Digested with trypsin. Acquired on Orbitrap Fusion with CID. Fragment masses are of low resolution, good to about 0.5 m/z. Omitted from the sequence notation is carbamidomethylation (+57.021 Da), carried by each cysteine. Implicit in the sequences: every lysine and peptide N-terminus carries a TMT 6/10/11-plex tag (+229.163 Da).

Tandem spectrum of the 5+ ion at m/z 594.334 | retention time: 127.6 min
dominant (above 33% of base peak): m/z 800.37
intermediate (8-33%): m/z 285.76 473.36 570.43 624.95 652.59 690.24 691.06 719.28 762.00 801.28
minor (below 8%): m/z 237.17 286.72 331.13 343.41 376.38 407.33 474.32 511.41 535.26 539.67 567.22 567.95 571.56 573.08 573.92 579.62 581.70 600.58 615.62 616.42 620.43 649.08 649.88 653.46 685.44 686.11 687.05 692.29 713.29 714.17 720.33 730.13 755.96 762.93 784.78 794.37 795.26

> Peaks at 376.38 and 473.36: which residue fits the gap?
Observed 96.98, residue mass 97.05, matched to proline (P).

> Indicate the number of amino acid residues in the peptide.
Number of residues: 22.

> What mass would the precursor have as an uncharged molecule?
Multiplying (m/z − 1.00728) by 5 gives a neutral mass of 2966.634 Da.

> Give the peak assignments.
376.38 (y1 +K), 473.36 (y2 +P), 685.44 (y4 +DP), 616.42 (b9^2+), 652.59 (b15^3+), 690.24 (b16^3+ +I), 719.28 (b17^3+ +S), 285.76 (y3^2+ or b3^2+), 570.43 (y3 or b3), 762.00 (y11-H2O^2+ or b18^3+), 800.37 (y19^3+ or b19^3+), 474.32 (y2 13C)

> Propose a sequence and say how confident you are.
  LNLLAHSRPPVPEWDISQDPPK, confident